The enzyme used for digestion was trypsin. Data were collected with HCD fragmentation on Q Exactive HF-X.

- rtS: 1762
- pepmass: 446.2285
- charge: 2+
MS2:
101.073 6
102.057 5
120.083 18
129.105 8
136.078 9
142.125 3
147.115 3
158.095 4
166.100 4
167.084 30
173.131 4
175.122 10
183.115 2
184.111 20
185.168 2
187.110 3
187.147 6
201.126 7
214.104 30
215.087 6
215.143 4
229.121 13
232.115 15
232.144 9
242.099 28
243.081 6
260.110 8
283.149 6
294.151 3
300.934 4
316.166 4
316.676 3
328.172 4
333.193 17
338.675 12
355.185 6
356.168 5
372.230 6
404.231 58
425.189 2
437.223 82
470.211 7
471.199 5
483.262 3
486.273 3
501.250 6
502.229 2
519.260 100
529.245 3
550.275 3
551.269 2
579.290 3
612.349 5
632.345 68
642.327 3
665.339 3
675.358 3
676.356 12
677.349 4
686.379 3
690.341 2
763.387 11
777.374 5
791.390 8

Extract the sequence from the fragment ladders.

The precursor's neutral mass is 890.442 Da, given m/z 446.2285 and charge 2+.

Start at 19.018 (water plus a proton) and follow the y series from the C-terminus:
y1 175.122: +156.104 = R
y2 232.144: +57.022 = G
y3 333.193: +101.049 = T
y4 404.231: +71.038 = A
y5 519.260: +115.029 = D
y6 632.345: +113.085 = L/I
y7 763.387: +131.042 = M
Mass difference, last y ion to MH+: 128.06 = Q

Assigned peptide QMIDATGR, theoretical mass 890.428 Da. The masses do not tell L from I, so that choice is not read from the ladders.

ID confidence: 0.99
Marked peaks: 101.073: a1, 158.095: y1-NH3, 175.122: y1, 201.126: int(ID-CO), 229.121: int(ID), 232.115: a2, 232.144: y2, 242.099: b2-H2O, 243.081: b2-NH3, 260.110: b2, 316.166: y3-NH3, 316.676: y6++, 333.193: y3, 355.185: b3-H2O, 356.168: b3-NH3, 404.231: y4, 437.223: precursor-H2O++, 470.211: b4-H2O, 471.199: b4-NH3, 501.250: y5-H2O, 502.229: y5-NH3, 519.260: y5, 632.345: y6, 763.387: y7